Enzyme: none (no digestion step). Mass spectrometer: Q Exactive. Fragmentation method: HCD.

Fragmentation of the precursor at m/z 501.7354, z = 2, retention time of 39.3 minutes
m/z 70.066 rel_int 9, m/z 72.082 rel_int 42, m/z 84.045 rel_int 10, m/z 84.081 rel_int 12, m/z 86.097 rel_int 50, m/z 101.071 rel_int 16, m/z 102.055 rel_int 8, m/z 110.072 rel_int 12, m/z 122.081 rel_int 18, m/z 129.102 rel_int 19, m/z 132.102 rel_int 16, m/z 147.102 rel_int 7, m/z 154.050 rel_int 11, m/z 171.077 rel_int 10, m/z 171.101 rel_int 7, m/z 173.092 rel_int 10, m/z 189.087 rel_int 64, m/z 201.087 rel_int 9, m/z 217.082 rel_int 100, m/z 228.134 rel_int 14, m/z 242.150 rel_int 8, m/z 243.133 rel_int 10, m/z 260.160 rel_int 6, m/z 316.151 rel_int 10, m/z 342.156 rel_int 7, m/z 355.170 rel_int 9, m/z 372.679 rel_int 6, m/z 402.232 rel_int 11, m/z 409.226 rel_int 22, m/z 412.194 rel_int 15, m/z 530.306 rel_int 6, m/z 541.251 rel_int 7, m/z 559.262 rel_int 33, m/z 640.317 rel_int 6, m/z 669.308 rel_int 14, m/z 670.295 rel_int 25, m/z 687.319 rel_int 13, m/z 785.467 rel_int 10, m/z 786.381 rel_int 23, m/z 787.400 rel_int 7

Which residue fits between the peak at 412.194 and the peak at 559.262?
The gap comes to 147.068. The residue that fits is phenylalanine (F), residue mass 147.068.

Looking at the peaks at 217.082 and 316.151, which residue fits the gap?
The residue matching the gap of 99.069 is valine (V), residue mass 99.068.

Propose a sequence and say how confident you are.
- SEVQFGHAGA (almost certain)

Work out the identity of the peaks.
72.082,imm V
84.045,imm E-H2O
101.071,imm Q
102.055,imm E
110.072,imm H
189.087,a2
217.082,b2
228.134,internal VQ
316.151,b3
342.156,internal FGH
355.170,y4
412.194,y5
559.262,y6
670.295,y7-NH3
687.319,y7
786.381,y8

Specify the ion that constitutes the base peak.
You are looking at b2 at m/z 217.082, which corresponds to the first 2 residues (SE), charge 1+.

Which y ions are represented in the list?
y4, y5, y6, y7 and y8.

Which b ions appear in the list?
b2 and b3.

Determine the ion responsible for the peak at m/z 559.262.
m/z 559.262 = y6; the last 6 residues (FGHAGA), charge 1+.